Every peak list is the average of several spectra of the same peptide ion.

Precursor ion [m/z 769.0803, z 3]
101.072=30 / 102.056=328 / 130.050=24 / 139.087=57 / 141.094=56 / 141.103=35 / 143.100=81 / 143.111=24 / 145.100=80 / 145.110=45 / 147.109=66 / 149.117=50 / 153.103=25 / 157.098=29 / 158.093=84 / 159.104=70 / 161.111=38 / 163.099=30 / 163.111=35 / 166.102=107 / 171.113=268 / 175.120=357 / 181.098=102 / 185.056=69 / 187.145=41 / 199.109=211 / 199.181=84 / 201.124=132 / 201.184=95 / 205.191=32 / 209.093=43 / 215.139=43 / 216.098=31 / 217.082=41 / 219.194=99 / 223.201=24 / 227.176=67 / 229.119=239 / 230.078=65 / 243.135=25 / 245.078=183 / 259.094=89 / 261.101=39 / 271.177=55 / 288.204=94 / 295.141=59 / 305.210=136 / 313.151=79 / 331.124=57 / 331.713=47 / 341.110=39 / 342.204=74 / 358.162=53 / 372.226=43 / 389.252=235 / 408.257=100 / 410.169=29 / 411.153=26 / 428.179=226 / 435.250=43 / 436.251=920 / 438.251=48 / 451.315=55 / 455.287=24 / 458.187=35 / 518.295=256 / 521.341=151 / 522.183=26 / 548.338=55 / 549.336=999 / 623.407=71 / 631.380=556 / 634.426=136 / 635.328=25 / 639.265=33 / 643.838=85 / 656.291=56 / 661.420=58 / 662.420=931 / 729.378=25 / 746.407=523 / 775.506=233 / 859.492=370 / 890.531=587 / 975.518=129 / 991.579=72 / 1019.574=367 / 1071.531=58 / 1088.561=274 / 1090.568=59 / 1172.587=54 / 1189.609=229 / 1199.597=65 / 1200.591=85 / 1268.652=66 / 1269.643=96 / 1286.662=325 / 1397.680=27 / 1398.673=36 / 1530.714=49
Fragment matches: 175.12 y1 +R; 288.20 y2 +L; 389.25 y3 +T; 518.30 y4 +E; 631.38 y5 +I; 746.41 y6 +D; 859.49 y7 +L; 1088.56 y9 +ND; 1189.61 y10 +T; 1286.66 y11 +P; 643.84 y11++; 436.25 b1 +[iTRAQ8plex]-M; 549.34 b2 +L; 662.42 b3 +L; 775.51 b4 +L; 890.53 b5 +D; 1019.57 b6 +E; 158.09 y1-NH3; 271.18 y2-NH3; 372.23 y3-NH3; 729.38 y6-NH3; 1071.53 y9-NH3; 1172.59 y10-NH3; 1268.65 y11-H2O; 1269.64 y11-NH3; 635.33 y11-NH3++; 1397.68 y12-H2O; 1398.67 y12-NH3; 408.26 a1; 521.34 a2; 634.43 a3; 991.58 a6; 171.11 internal-PT-CO; 181.10 internal-PT-H2O; 187.15 internal-TL-CO; 199.11 internal-PT; 199.18 internal-LL-CO; 201.12 internal-LD-CO; 215.14 internal-TL; 216.10 internal-TN; 217.08 internal-DE-CO; 227.18 internal-LL; 229.12 internal-LD; 230.08 internal-ND; 243.14 internal-IE; 245.08 internal-DE; 295.14 internal-PTN-H2O; 313.15 internal-PTN; 331.12 internal-TND; 342.20 internal-LLD; 358.16 internal-LDE; 428.18 internal-PTND; 455.29 internal-LLLD; 458.19 internal-NDLD; 656.29 internal-PTNDLD; 102.06 immonium E; 305.21 intact tag
ID: [iTRAQ8plex]-MLLLDEPTNDLDIETLR
Chance of being right: 0.99
Modifications: an iTRAQ 8-plex tag on the N-terminus; Molecular formula: C93[13C]7H169N24[15N]O34S; Monoisotopic mass: 2304.2190 Da; Stretches of unproven order: N9-D10

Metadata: Species sampled: Escherichia coli. MS/MS fragmentation: HCD.